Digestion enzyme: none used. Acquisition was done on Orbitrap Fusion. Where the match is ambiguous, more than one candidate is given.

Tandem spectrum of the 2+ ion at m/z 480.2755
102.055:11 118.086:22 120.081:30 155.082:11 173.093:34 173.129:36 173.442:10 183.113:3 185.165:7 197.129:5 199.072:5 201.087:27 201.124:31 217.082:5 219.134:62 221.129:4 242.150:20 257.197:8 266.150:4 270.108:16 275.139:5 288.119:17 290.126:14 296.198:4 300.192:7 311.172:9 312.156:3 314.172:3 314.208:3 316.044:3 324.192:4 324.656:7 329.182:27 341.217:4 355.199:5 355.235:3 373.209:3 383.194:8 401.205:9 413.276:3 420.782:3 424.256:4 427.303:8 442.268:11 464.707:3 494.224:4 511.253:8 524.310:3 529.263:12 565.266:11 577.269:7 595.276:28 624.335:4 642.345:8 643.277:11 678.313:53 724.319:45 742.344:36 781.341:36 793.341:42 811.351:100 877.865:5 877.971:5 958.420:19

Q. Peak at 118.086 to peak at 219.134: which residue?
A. Measured gap 101.048 versus residue mass 101.048: a match to threonine (T).

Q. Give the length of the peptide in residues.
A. Peptide length = 9 residues.

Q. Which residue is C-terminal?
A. Valine, written V.

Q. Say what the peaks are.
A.
102.055	Imm-E
118.086	y1
173.093	a2
201.087	b2
201.124	y2-H2O
219.134	y2
270.108	b3-H2O
288.119	b3
296.198	internal LVT-H2O
300.192	y3-H2O
311.172	internal SLQ-H2O
314.208	internal LVT
329.182	internal SLQ
341.217	internal QLV
355.235	internal LQL
373.209	a4
383.194	b4-H2O
401.205	b4
413.276	y4-H2O
442.268	internal SLQL
511.253	b5-H2O
529.263	b5
624.335	b6-H2O
642.345	b6

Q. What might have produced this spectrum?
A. AESLQLVTV [0.99]